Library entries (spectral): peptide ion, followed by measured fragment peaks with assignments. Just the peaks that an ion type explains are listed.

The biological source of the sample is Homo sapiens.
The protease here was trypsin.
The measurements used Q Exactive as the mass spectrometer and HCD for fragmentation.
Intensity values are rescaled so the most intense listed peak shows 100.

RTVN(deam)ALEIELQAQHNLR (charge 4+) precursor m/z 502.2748
157.108, 2 y1-H2O
173.129, 11 int. TV-CO
175.119, 13 y1
200.104, 3 int. QA
201.124, 1 int. TV
215.139, 35 int. LE-CO
225.123, 12 int. LE-H2O
242.150, 8 int. LQ
243.134, 29 int. LE
263.140, 2 b5-H2O 2+
270.155, 3 y4 2+
288.202, 5 y2
329.230, 3 a3
353.183, 9 int. ELQ-H2O
354.163, 5 int. EIE-H2O
356.219, 2 int. LEI
357.223, 7 b3
369.702, 8 y6 2+
371.194, 1 int. ELQ
372.178, 6 int. EIE
402.246, 12 y3
425.221, 20 y7-NH3 2+
433.733, 7 y7 2+
454.243, 2 b4-H2O
455.226, 3 b4-NH3
472.251, 59 b4
490.274, 25 y8 2+
515.295, 7 a5
525.279, 1 b5-H2O
526.267, 3 b5-NH3
539.304, 28 y4
543.288, 100 b5
545.791, 16 y9-H2O 2+
554.796, 25 y9 2+
602.829, 1 y10-NH3 2+
611.338, 19 y10 2+
628.378, 13 a6
650.336, 4 y5-NH3
656.371, 37 b6
666.853, 7 y11-H2O 2+
667.361, 25 y5
675.859, 8 y11 2+
721.372, 4 y6-NH3
738.399, 47 y6
757.421, 6 a7
785.414, 39 b7
849.433, 7 y7-NH3
866.458, 26 y7
898.503, 3 b8
962.517, 1 y8-NH3
979.542, 15 y8
1108.588, 9 y9
Estimated probability: 99%